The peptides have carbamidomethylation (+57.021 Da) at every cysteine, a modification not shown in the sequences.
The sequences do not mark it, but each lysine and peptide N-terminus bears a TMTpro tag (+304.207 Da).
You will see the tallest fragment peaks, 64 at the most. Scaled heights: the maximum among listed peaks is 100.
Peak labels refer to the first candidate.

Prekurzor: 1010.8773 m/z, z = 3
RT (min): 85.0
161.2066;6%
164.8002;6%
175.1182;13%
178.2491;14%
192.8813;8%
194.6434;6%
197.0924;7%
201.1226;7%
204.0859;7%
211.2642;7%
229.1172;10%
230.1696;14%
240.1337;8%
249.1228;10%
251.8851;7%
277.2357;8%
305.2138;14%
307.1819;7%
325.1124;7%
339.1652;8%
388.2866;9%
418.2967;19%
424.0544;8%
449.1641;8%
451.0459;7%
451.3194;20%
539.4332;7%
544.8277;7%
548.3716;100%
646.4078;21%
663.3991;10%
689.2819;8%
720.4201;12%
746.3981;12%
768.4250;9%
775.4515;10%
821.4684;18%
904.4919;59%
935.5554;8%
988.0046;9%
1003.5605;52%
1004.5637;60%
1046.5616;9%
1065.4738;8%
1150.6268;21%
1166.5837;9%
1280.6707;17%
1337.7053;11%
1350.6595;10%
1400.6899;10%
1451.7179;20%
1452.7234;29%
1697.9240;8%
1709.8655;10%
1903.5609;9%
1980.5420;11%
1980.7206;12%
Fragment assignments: none
Candidate: no confident match

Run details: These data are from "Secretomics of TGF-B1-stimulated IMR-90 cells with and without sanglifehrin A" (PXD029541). Sample from Homo sapiens. Conditions of this sample: strain: IMR-90; material: lung fibroblast culture supernatant (secretome); method: TMT multiplexed, Orbitrap Fusion Lumos; extract: tryptic peptides. Digested with trypsin.